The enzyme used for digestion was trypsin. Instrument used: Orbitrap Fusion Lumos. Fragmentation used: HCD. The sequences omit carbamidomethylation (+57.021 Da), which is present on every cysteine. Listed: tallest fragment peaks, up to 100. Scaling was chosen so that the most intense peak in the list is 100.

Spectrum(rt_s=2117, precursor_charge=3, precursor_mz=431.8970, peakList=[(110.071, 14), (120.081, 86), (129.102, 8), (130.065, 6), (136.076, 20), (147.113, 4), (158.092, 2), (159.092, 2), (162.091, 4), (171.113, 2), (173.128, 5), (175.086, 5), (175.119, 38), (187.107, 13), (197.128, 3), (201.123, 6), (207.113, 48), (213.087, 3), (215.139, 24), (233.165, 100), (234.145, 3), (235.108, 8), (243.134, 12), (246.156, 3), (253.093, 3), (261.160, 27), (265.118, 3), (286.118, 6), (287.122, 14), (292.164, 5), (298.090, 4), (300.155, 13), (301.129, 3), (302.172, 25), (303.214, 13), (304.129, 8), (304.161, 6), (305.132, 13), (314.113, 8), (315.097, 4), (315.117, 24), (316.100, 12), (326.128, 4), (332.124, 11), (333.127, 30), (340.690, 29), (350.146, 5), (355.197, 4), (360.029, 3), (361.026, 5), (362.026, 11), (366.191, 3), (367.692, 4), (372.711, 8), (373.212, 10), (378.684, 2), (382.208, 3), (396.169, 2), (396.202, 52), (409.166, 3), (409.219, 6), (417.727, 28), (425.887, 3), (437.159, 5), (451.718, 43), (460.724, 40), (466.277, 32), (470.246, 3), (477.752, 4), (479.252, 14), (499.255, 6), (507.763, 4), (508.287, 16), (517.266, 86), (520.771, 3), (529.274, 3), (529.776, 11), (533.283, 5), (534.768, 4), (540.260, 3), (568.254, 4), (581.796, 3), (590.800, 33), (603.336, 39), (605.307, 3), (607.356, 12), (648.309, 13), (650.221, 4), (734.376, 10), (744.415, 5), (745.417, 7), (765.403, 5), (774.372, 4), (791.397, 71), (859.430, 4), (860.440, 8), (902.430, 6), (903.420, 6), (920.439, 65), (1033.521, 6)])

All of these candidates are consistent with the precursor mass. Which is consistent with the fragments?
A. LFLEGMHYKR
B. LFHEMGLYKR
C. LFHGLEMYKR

A
The number of matched b and y ions is 15 for A, 7 for B and 7 for C.

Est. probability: 99%
Fragment ions:
110.071  immonium H
120.081  immonium F
136.076  immonium Y
158.092  y1-NH3
175.119  y1
215.139  internal-LE-CO
233.165  a2
243.134  internal-LE
261.160  b2
292.164  internal-YK
300.155  internal-LEG
301.129  internal-HY
302.172  y4²⁺
303.214  y2
326.128  internal-GMH
367.692  y5²⁺
396.202  y6²⁺
451.718  y7-H2O²⁺
460.724  y7²⁺
466.277  y3
517.266  y8²⁺
581.796  y9-H2O²⁺
590.800  y9²⁺
603.336  y4
734.376  y5
774.372  y6-NH3
791.397  y6
902.430  y7-H2O
903.420  y7-NH3
920.439  y7
1033.521  y8